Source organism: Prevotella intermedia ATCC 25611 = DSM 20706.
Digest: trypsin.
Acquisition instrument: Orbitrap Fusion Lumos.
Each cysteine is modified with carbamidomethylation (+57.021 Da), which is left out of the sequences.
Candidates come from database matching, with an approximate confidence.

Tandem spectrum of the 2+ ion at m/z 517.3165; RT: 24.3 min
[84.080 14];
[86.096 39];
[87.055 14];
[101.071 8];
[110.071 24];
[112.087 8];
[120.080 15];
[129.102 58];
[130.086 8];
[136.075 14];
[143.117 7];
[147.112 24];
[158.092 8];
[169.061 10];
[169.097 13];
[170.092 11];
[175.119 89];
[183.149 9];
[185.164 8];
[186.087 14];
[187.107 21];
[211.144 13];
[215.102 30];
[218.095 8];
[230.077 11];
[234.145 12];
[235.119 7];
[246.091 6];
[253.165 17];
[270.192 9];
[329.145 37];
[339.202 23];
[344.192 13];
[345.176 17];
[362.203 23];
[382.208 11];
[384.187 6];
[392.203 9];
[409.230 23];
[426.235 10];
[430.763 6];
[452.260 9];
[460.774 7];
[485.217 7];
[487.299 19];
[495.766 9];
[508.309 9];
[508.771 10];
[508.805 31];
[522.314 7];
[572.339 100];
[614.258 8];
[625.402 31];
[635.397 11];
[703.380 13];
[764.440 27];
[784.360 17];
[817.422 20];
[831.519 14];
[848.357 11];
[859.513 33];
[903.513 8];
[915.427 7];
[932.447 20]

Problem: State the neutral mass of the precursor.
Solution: Mass (neutral) 1032.618 Da, computed as (m/z − 1.00728) × 2.

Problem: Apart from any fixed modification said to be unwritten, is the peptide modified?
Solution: Modifications to report: none.

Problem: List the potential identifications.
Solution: IRELLPHR
Match confidence: 0.99

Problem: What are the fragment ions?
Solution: [(175.119, "y1+"), (86.096, "immonium L/I"), (859.513, "b7+"), (508.805, "precursor-NH3++"), (625.402, "b5+"), (764.440, "y6+"), (110.071, "immonium H"), (409.230, "y3+"), (253.165, "b2-NH3+"), (831.519, "a7+"), (635.397, "y5+"), (382.208, "b3-NH3+"), (392.203, "y3-NH3+"), (270.192, "b2+"), (508.309, "precursor-H2O++"), (452.260, "y7-NH3++"), (903.513, "y7-NH3+"), (158.092, "y1-NH3+"), (112.087, "immonium R-NH3"), (522.314, "y4+"), (460.774, "y7++")]

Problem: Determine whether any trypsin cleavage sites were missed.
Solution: The enzyme failed to cut after R2, giving a count of 1.